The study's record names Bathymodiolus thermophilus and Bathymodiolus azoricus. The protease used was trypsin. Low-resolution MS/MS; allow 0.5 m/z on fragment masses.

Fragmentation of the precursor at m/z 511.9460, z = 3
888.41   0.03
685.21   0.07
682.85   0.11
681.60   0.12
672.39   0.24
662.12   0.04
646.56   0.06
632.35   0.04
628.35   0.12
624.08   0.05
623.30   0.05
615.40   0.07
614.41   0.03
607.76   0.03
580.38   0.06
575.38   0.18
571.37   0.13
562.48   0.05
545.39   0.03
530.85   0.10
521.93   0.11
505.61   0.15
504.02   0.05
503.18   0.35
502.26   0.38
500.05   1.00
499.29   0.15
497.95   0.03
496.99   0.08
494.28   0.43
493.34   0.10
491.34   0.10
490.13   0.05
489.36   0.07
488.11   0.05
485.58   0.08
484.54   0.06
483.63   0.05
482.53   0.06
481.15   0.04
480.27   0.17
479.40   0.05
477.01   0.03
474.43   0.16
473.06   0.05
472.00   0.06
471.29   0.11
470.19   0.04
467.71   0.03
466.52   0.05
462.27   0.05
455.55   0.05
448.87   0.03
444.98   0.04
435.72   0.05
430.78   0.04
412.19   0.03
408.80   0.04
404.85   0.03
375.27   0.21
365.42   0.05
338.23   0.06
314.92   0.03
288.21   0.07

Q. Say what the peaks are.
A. 375.27 y(3) | 474.43 y(4) | 575.38 y(5) | 646.56 y(6) | 681.60 y(13)²⁺ | 888.41 b(9) | 480.27 b(10)²⁺ | 530.85 b(11)²⁺ | 628.35 y(6)-H2O | 471.29 b(10)-H2O²⁺ | 521.93 b(11)-H2O²⁺ | 571.37 b(12)-H2O²⁺

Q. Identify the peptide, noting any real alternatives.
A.
1. ATNLKGDSTATVSIR, 99%

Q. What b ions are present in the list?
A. b9, b10 and b11.

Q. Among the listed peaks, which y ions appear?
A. y3, y4, y5, y6 and y13.